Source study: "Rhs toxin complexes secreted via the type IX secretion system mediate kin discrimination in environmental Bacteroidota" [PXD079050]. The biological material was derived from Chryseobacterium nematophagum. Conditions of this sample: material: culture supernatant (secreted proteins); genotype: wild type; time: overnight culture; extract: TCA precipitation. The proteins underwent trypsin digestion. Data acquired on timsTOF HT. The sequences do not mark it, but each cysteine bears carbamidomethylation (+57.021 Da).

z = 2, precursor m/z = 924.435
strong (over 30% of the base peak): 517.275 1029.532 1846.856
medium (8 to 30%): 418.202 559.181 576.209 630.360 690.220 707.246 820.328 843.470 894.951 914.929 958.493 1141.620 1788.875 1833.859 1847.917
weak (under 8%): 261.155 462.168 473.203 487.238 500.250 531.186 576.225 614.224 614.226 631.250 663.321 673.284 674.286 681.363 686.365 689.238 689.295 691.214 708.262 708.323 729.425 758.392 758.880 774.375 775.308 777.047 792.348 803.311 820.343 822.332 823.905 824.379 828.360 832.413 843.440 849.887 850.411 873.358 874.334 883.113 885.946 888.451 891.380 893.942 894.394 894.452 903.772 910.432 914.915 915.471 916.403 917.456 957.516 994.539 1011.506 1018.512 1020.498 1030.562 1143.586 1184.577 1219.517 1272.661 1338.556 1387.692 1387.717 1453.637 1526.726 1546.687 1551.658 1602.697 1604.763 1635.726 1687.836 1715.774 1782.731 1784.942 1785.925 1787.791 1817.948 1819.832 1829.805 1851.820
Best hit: SDMQNMIANNVIVENR (confidence 99%)
Chemical formula: C74H126N24O27S2; Explained intensity: 30%; Bonds covered: 10 of 15; Measured neutral mass: 1846.855 Da
Ions assigned: y3 (418.202), y4 (517.275), y5 (630.360), y6 (729.425), y7 (843.470), y8 (957.516), y10 (1141.620), y11 (1272.661), b4 (462.168), b5 (576.209), b6 (707.246), b7 (820.328), b8 (891.380), y4-NH3 (500.250), y9-NH3 (1011.506), b5-NH3 (559.181), b6-H2O (689.238), b6-NH3 (690.220), b7-NH3 (803.311), b8-H2O (873.358), b8-NH3 (874.334), int QNMI (487.238)